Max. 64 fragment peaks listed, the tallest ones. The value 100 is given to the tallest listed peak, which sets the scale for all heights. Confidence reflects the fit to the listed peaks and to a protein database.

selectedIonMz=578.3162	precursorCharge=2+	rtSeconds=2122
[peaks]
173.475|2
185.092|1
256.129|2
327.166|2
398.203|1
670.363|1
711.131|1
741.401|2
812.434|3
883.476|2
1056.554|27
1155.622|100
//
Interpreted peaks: {"185.09": "b2+", "256.13": "b3+", "327.17": "b4+", "398.20": "b5+", "670.36": "y6-NH3+", "741.40": "y7-NH3+", "812.43": "y8-NH3+", "883.48": "y9-NH3+", "1155.62": "precursor+"}
Candidate peptides:
- [+42.0106]-AAAAAAGEARRV [90%]
Modifications: acetylation on the N-terminus | Elemental formula: C47H82N18O16 | Calculated mass: 1154.6156 Da | Share of listed intensity explained: 79% | Bonds covered: 4 of 11 | Source protein: Dihydropteridine reductase (QDPR, P09417) | Protein positions: 2-13 | Protein's organism: Homo sapiens | Neutral mass: 1154.618 Da | Residues the ladder does not order: A1-A2, A6-V12

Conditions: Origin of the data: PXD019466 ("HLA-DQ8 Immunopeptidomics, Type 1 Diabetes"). Sample species: Homo sapiens. The sample: material: B lymphoblastoid cells (EBV-transformed), HLA-DQ8 immunopurified peptides; extract: anti-HLA-DQ immunoaffinity, acid elution. A protease was not used on the sample before the peptides were measured. Recorded on Orbitrap Fusion.